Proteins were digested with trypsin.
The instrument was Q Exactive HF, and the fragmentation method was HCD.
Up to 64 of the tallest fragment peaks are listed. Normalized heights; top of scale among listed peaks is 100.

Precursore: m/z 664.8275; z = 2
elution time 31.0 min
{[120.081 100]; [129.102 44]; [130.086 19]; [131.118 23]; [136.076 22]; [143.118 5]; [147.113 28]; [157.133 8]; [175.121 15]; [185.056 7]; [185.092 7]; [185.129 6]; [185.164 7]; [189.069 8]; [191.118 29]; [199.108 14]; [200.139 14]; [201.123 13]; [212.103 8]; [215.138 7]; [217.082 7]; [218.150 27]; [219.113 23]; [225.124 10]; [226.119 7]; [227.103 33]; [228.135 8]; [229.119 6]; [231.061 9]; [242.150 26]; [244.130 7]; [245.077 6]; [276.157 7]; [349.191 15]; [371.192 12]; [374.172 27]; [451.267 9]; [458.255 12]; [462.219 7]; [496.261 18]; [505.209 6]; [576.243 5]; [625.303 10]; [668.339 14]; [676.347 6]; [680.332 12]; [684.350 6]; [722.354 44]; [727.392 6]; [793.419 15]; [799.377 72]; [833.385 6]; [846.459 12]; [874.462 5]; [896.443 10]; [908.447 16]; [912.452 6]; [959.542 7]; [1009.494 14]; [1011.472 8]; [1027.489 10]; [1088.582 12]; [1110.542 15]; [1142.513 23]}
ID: unidentified
Neutral mass: 1327.640 Da